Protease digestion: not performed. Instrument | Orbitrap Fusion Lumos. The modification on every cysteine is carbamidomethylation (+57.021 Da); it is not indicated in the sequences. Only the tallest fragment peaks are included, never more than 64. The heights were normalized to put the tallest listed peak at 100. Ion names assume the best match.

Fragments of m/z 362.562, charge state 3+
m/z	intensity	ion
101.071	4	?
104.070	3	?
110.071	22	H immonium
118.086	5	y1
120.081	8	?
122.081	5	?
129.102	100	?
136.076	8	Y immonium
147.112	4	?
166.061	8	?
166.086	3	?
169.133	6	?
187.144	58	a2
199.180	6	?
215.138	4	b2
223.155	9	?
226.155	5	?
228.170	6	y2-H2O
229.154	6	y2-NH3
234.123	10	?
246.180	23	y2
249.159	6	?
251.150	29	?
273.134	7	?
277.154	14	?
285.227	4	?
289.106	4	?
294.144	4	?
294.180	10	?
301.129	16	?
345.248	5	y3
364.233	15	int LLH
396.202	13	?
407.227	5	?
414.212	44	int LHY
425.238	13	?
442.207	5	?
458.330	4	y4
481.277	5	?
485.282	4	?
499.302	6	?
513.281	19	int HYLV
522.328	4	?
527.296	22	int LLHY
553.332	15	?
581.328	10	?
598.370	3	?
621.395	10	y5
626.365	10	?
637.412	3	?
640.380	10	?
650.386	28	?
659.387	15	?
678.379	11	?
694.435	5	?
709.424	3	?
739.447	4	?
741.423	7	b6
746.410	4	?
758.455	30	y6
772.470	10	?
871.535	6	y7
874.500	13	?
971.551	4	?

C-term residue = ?
It is valine (V).

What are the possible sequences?
* TLLHYLVKV (0.99)

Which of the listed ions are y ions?
y1, y2, y3, y4, y5, y6 and y7.

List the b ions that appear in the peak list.
b2 and b6.

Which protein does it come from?
Formin-like protein 1 (FMNL1, O95466, Homo sapiens), residues 878 to 886.

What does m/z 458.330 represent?
At m/z 458.330 the ion is y4, which denotes the last 4 residues (LVKV), charge 1+.